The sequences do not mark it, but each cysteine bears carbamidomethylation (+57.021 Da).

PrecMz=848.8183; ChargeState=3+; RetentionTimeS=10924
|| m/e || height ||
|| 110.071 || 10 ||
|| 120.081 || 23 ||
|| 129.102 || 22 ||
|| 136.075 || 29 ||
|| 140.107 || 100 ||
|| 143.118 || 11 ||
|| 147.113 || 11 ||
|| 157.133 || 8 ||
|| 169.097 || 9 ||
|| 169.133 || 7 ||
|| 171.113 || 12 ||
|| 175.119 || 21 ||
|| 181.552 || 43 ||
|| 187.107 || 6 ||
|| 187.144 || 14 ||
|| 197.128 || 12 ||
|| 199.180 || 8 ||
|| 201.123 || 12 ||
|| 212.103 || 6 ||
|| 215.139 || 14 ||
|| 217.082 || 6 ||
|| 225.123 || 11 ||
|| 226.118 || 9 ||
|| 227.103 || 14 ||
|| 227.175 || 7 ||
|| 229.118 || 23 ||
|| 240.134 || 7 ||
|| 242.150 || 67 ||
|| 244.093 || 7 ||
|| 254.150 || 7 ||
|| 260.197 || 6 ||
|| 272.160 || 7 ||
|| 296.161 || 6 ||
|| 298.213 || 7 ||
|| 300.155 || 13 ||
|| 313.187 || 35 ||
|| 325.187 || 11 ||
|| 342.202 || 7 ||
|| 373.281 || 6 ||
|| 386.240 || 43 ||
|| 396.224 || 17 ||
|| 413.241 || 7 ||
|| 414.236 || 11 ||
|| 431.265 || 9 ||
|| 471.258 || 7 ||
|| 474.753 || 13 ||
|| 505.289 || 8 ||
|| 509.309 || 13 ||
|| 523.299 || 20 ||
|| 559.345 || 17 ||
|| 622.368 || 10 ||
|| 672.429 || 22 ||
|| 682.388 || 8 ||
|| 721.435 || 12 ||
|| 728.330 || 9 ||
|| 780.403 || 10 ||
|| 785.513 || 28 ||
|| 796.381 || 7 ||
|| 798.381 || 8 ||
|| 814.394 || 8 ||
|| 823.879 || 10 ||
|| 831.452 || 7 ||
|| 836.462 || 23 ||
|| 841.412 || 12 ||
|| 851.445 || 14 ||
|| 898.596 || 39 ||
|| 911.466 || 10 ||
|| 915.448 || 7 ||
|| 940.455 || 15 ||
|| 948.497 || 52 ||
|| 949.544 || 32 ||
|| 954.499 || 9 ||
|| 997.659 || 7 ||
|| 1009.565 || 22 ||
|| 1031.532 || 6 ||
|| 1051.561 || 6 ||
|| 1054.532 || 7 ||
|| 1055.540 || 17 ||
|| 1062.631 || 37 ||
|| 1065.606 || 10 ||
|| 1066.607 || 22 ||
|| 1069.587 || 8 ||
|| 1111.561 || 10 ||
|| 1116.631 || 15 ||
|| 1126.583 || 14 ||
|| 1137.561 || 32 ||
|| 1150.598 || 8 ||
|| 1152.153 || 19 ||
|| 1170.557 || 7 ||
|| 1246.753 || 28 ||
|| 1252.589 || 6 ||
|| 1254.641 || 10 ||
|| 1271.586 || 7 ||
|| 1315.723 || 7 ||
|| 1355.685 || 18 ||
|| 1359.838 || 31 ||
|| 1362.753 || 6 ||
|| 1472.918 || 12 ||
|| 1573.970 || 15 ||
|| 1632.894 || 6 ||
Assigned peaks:
147.113 y1
386.240 y4
523.299 y5
622.368 y6
721.435 y7
836.462 y8
949.544 y9
1062.631 y10
1246.753 y11
1359.838 y12
1472.918 y13
1573.970 y14
1009.565 y19²⁺
1116.631 y21²⁺
1152.153 y22²⁺
242.150 b2
313.187 b3
414.236 b4
129.102 y1-H2O
201.123 y2-NH3
272.160 y3-NH3
225.123 b2-NH3
296.161 b3-NH3
396.224 b4-H2O
509.309 b5-H2O
240.134 PAA internal
244.093 DGA internal
342.202 LLD internal
110.071 H immonium
Sequence: GK(prop)ATISNDGATILK(prop)LLDVVHPAAK [90%]
Chemical formula: C114H194N30O35
Calculated mass: 2543.4323 Da
Precursor error: +0.3 ppm
Explained intensity: 37%
Bond coverage: 16 of 23
From protein: T-complex protein 1 subunit eta (CCT7, Q99832)
Position in protein: 54-77
Taxon: Homo sapiens
Neutral mass: 2543.433 Da
Residues whose order the peaks leave open: G1-K2, S6-A10, P21-A23

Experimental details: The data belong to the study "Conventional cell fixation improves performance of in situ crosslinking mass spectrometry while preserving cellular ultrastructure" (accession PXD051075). The study's record names Escherichia coli and Homo sapiens. Recorded for this sample: strain: A549; material: cells; treatment: 4% formaldehyde fixation; dose: 1 mM labeling reagent; time: 30 min labeling; medium: Ham's F-12K with 10% FBS. Protein cleavage by trypsin. Mass spectrometer: Orbitrap Eclipse. Fragmentation method: HCD.